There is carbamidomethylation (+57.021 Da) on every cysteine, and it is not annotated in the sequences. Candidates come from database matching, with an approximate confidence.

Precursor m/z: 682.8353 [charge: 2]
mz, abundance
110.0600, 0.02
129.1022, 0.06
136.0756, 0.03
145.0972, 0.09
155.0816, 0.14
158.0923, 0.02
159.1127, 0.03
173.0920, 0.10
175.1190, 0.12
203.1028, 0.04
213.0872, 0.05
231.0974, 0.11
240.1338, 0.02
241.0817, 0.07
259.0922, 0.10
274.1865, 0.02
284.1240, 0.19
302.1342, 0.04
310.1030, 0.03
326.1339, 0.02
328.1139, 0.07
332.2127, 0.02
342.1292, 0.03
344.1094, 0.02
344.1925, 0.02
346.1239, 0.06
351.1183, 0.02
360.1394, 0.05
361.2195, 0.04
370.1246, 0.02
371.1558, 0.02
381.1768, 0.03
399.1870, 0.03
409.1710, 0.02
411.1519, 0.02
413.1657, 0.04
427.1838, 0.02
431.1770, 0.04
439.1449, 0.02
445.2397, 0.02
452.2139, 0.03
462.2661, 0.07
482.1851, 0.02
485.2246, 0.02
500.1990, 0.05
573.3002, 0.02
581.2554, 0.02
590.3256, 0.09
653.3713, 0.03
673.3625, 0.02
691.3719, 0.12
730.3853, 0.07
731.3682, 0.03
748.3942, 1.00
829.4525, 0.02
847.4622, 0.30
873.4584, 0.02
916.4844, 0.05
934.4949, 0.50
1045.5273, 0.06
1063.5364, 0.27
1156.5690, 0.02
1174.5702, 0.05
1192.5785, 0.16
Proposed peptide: ATEESVGTQTSVR (99%)
Modifications: none
Elemental formula: C54H93N17O24
Theoretical neutral mass: 1363.6579 Da
Precursor mass error: -1.4 ppm
Order not shown by the fragments: A1-T2
Assignments: 145.0972 -> a2 | 155.0816 -> b2-H2O | 158.0923 -> y1-NH3 | 173.0920 -> b2 | 175.1190 -> y1 | 203.1028 -> internal-TE-CO | 213.0872 -> internal-TE-H2O | 231.0974 -> internal-TE | 241.0817 -> internal-EE-H2O | 259.0922 -> internal-EE | 274.1865 -> y2 | 284.1240 -> b3-H2O | 302.1342 -> b3 | 328.1139 -> internal-EES-H2O | 342.1292 -> internal-TEE-H2O | 344.1925 -> y3-NH3 | 346.1239 -> internal-EES | 360.1394 -> internal-TEE | 361.2195 -> y3 | 413.1657 -> b4-H2O | 431.1770 -> b4 | 445.2397 -> y4-NH3 | 462.2661 -> y4 | 500.1990 -> b5-H2O | 573.3002 -> y5-NH3 | 590.3256 -> y5 | 673.3625 -> y6-H2O | 691.3719 -> y6 | 730.3853 -> y7-H2O | 731.3682 -> y7-NH3 | 748.3942 -> y7 | 829.4525 -> y8-H2O | 847.4622 -> y8 | 916.4844 -> y9-H2O | 934.4949 -> y9 | 1045.5273 -> y10-H2O | 1063.5364 -> y10 | 1174.5702 -> y11-H2O | 1192.5785 -> y11

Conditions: Organism: Homo sapiens. The sample: clinical group: histologically normal; time: adult; material: colon; extract: basic reversed-phase peptide fractionation; method: basic reversed-phase fractionation, LTQ Orbitrap Elite; fraction: 12. The fragmentation method was HCD.